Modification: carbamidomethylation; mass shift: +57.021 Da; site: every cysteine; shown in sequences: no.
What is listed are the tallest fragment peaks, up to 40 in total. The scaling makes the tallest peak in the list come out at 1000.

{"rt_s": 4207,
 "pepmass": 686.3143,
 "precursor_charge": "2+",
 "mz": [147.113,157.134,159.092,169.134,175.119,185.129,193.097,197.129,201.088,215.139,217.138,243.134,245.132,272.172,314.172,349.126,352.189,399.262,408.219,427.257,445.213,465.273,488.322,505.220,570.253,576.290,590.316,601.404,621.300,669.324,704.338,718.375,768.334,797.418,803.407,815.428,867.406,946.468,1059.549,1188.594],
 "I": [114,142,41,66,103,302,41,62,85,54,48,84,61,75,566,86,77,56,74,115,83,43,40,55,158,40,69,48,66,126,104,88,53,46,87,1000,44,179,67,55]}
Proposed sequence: GYFHVM(+15.99)PDFSR [90%]
PTMs: oxidation on M6
Theoretical neutral mass: 1370.6078 Da
Intensity explained: 12%
Source protein: DUF1907 domain-containing protein (101745847, A0A8R2QUA0)
Residues: 249-259
Taxon: Bombyx mori
Measured neutral mass: 1370.614 Da
Order not fixed by the main ion series: G1-H4, P7-S10
Peak assignments:
y1: 175.119
a2: 193.097
b4: 505.220
y5: 621.300
y6-CH4SO: 704.338
y6: 768.334
y7-CH4SO: 803.407
y7: 867.406

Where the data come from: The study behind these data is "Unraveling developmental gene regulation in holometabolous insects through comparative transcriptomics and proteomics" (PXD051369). Biological source: Bombyx mori. Experimental condition: material: whole animal; time: egg, freshly laid (white); stage: egg. The digest was prepared with trypsin. The fragmentation method was HCD, and the measurements were made on Orbitrap Exploris 480.